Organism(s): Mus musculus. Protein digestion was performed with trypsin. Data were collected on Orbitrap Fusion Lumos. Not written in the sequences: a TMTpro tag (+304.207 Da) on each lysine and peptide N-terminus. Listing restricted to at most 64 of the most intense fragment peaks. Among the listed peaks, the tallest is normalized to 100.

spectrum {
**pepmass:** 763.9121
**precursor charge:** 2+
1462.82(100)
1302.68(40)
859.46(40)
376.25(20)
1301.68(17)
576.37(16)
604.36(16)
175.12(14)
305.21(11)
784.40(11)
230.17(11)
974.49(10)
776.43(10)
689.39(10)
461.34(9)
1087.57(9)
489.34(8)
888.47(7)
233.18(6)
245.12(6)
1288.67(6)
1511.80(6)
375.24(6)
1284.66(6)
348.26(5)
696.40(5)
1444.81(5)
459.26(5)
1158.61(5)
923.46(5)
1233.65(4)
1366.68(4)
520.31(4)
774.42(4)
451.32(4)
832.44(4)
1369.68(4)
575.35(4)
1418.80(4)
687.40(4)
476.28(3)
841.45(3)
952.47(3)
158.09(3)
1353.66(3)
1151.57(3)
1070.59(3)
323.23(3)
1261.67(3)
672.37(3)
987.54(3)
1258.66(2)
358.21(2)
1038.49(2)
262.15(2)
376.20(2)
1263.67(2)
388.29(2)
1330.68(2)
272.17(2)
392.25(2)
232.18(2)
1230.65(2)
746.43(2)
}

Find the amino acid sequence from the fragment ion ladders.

Converting the precursor at m/z 763.9121 (2+) to neutral mass gives 1525.810 Da.

The y-ion series, read from the C-terminus, with a start of 19.018 (water plus a proton):
y1 175.12: +156.10 = R
y2 262.15: +87.03 = S
y3 375.24: +113.09 = L/I
y4 476.28: +101.04 = T
y5 575.35: +99.07 = V
y6 689.39: +114.04 = N
y7 776.43: +87.04 = S
y8 923.46: +147.03 = M(+15.99)
y9 1038.49: +115.03 = D
y10 1151.57: +113.08 = L/I
Going from the last y ion to the whole peptide (MH+): 375.25 = A with the terminal +304.21

b ions: N-terminus first, starting mass one proton (1.007):
b1 376.25: +375.24 = A with the terminal +304.21
b2 489.34: +113.09 = L/I
b3 604.36: +115.02 = D
b? 952.47: +348.11 = a gap that this step does not resolve

Result: AIDM[+15.9949]SNVTLSR, 1525.809 Da (calculated). The mass differences alone cannot distinguish L from I.

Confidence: 0.99
Annotation:
m/z 175.12: y1+
m/z 262.15: y2+
m/z 375.24: y3+
m/z 476.28: y4+
m/z 575.35: y5+
m/z 689.39: y6+
m/z 776.43: y7+
m/z 923.46: y8+
m/z 1038.49: y9+
m/z 1151.57: y10+
m/z 376.25: b1+
m/z 489.34: b2+
m/z 604.36: b3+
m/z 952.47: b6+
m/z 158.09: y1-NH3+
m/z 245.12: y2-NH3+
m/z 358.21: y3-NH3+
m/z 459.26: y4-NH3+
m/z 672.37: y6-NH3+
m/z 859.46: y8-CH4SO+
m/z 974.49: y9-CH4SO+
m/z 1087.57: y10-CH4SO+
m/z 687.40: b4-CH4SO+
m/z 888.47: b6-CH4SO+
m/z 987.54: b7-CH4SO+
m/z 348.26: a1+
m/z 461.34: a2+
m/z 576.37: a3+
m/z 305.21: whole tag